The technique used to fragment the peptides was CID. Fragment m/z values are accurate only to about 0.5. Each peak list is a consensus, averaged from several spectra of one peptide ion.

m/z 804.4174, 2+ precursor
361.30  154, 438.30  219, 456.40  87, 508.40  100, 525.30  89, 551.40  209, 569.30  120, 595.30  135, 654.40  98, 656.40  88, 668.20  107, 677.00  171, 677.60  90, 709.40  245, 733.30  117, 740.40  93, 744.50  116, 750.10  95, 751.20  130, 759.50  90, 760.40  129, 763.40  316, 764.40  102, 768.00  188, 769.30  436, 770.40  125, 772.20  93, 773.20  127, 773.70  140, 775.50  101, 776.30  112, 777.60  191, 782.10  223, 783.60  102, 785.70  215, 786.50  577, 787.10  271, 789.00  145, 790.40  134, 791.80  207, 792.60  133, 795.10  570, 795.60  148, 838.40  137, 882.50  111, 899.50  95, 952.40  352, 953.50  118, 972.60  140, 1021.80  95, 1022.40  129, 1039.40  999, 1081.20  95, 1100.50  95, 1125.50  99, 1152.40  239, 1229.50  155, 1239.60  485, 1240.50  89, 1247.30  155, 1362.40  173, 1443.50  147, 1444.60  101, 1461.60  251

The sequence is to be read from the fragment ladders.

A neutral mass of 1606.820 Da follows from the precursor at m/z 804.4174 with charge 2+.

Reading from the C-terminal end, the y series starts at water plus a proton (19.018):
y ion 361.30: +342.28 = tentatively R + W, order unknown
y ion 508.40: +147.10 = F
y ion 595.30: +86.90 = S
y ion 709.40: +114.10 = N
y ion 838.40: +129.00 = E
y ion 952.40: +114.00 = N
y ion 1039.40: +87.00 = S
y ion 1152.40: +113.00 = L/I
y ion 1239.60: +87.20 = S
From the last y ion to the intact peptide (MH+): 368.23 = a gap, not read here

In the b series, reading runs from the N-terminus and begins at a proton (1.007):
b ion 456.40: +455.39 = a gap, not read here
b ion 569.30: +112.90 = L/I
b ion 656.40: +87.10 = S
b ion 899.50: +243.10 = tentatively D + K/Q, or E + N, or G + W, or R + S, order unknown
b ion 1100.50: +201.00 = tentatively N + S, order unknown
b ion 1362.40: +261.90 = tentatively D + F, or D + M(+15.99), or M + M, or V + Y, order unknown
b ion 1461.60: +99.20 = V
Delta (MH+ - H2O - last b): 128.22 = K/Q

b 1362.40 plus y 361.30 differs from the neutral mass plus two protons by 114.87 = D

From these steps alone: <368.23>SLSNENSFDV(K/Q). Leu and Ile weigh the same, so both are written L.

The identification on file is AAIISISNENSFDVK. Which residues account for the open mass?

Gap 368.23 -> AAII (368.242)
Total: 1606.820 Da calculated, 1606.820 Da from the precursor.

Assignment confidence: 99%
Identified fragments: {"361.30": "y(3)+", "508.40": "y(4)+", "595.30": "y(5)+", "709.40": "y(6)+", "838.40": "y(7)+", "952.40": "y(8)+", "1039.40": "y(9)+", "1152.40": "y(10)+", "1239.60": "y(11)+", "677.00": "y(12)++", "733.30": "y(13)++", "769.30": "y(14)++", "456.40": "b(5)+", "569.30": "b(6)+", "656.40": "b(7)+", "899.50": "b(9)+", "1100.50": "b(11)+", "1362.40": "b(13)+", "1461.60": "b(14)+", "1022.40": "y(9)-NH3+", "438.30": "b(5)-H2O+", "551.40": "b(6)-H2O+", "1229.50": "b(12)-H2O+", "1443.50": "b(14)-H2O+", "795.10": "parent-H2O++", "953.50": "y(8)+ isotope", "1240.50": "y(11)+ isotope"}